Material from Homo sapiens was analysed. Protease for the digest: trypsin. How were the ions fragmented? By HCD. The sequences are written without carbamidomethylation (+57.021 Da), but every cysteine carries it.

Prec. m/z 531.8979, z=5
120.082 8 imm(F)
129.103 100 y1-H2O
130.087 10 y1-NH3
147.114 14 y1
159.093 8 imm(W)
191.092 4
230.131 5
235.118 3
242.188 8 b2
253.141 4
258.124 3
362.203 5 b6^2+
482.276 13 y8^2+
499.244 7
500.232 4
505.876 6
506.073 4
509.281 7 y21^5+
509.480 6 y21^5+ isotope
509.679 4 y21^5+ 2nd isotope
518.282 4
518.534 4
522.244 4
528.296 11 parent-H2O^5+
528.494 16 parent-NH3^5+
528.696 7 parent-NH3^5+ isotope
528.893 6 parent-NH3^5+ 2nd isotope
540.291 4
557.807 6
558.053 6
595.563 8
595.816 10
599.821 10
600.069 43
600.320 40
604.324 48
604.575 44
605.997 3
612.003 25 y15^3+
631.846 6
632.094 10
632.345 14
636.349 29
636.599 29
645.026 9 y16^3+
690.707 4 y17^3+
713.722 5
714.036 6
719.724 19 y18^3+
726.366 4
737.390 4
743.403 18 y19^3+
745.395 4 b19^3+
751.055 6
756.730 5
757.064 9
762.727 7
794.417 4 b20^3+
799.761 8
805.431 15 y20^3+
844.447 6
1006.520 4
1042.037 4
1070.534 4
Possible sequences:
1. IKWASHVLTREELEARDQAFKK: 90%
Mods: none | Formula: C119H191N35O34 | Protein: Cilia- and flagella-associated protein 45 (CFAP45, Q9UL16) | Protein positions: 112-133 | Residues whose order the peaks leave open: L8-E14, A15-A19